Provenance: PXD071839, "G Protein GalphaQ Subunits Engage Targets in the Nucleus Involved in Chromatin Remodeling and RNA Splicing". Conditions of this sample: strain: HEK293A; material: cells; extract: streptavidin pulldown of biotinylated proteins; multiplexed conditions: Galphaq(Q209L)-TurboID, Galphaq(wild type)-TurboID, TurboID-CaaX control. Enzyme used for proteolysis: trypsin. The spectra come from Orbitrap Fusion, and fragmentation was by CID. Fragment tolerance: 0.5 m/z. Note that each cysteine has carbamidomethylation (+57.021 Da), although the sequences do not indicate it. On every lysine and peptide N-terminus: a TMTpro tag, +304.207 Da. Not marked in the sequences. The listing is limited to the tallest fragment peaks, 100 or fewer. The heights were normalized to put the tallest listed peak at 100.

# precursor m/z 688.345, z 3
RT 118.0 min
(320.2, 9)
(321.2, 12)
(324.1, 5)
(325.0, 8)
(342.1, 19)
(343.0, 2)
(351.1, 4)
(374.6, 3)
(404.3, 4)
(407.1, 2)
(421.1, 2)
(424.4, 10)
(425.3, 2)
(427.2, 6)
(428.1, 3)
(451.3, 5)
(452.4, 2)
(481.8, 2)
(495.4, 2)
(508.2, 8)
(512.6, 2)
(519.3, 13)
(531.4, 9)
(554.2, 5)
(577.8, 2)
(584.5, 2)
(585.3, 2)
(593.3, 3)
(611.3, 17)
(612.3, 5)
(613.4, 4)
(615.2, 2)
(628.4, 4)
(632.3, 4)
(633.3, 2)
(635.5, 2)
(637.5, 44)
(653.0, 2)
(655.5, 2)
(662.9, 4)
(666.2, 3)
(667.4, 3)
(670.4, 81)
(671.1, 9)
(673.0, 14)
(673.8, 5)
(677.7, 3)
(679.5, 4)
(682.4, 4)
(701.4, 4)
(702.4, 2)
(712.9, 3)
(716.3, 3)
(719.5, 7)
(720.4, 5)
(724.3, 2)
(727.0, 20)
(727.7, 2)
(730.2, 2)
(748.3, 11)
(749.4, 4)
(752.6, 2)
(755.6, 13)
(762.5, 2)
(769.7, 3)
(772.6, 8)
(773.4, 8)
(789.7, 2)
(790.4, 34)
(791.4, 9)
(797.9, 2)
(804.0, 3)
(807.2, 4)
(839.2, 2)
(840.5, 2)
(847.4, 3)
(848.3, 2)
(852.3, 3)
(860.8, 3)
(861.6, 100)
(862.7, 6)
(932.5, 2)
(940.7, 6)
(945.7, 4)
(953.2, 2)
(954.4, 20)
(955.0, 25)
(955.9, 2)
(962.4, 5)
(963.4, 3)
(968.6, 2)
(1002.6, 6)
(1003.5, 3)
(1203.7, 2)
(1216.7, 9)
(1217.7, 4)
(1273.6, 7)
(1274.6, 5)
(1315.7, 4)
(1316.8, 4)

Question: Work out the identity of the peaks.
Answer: 342.1 -> y2 +WH, 554.2 -> y4 +PD, 611.3 -> y5 +G, 748.3 -> y6 +H, 847.4 -> y7 +V, 424.4 -> y7++, 962.4 -> y8 +D, 481.8 -> y8++, 531.4 -> y9++ +V, 1273.6 -> y11 +PD, 637.5 -> y11++, 673.0 -> y12++ +A, 716.3 -> y13++ +S, 773.4 -> y14++ +I, 404.3 -> b1 +V, 519.3 -> b2 +D, 632.3 -> b3 +I, 719.5 -> b4 +S, 790.4 -> b5 +A, 1002.6 -> b7 +PD, 1216.7 -> b9 +VD, 1315.7 -> b10 +V, 727.0 -> b11++ +H, 755.6 -> b12++ +G, 804.0 -> b13++ +P, 861.6 -> b14++ +D, 954.4 -> b15++ +W, 593.3 -> y5-H2O, 701.4 -> b4-H2O, 612.3 -> y5 isotope, 633.3 -> b3 isotope, 702.4 -> b4-H2O isotope, 749.4 -> y6 isotope, 791.4 -> b5 isotope, 963.4 -> y8 isotope, 1003.5 -> b7 isotope, 1217.7 -> b9 isotope, 1274.6 -> y11 isotope, 1316.8 -> b10 isotope

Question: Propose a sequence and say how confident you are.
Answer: VDISAPDVDVHGPDWH, near certain, 99%

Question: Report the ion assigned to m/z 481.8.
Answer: The signal at m/z 481.8 is annotated y8++: the last 8 residues (DVHGPDWH), charge 2+.

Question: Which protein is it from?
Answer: Neuroblast differentiation-associated protein AHNAK (AHNAK, Q09666), residues 1364 to 1379.